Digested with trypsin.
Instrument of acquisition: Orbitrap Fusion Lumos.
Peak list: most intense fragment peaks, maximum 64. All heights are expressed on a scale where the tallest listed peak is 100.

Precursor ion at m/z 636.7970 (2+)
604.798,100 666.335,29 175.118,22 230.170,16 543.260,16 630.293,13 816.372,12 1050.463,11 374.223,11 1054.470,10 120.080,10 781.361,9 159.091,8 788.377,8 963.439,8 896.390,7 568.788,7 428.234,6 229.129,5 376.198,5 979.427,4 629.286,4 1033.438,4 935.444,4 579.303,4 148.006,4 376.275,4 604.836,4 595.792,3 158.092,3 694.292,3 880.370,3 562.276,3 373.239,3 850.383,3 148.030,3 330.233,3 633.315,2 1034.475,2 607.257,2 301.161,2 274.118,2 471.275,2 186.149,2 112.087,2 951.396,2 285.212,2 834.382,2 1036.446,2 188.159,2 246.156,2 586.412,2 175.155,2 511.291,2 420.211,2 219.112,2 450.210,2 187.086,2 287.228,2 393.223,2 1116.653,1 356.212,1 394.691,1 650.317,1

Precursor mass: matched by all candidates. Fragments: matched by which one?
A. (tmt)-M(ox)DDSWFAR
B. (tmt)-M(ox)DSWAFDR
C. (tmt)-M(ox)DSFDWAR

(A)
Matches (b and y ions) = 10 for A, 3 for B and 4 for C.

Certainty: 99%
What each peak is: 604.798 is precursor-CH4SO^2; 666.335 is y5; 175.118 is y1; 230.170 is tag ion; 543.260 is b3-CH4SO; 630.293 is b4-CH4SO; 816.372 is b5-CH4SO; 120.080 is imm. F; 781.361 is y6; 159.091 is imm. W; 963.439 is b6-CH4SO; 896.390 is y7; 428.234 is b2-CH4SO; 229.129 is y2-NH3; 376.198 is y3-NH3; 579.303 is y4; 158.092 is y1-NH3; 694.292 is b4; 880.370 is b5; 562.276 is y4-NH3; 1034.475 is b7-CH4SO; 607.257 is b3; 112.087 is imm. R-NH3; 246.156 is y2; 393.223 is y3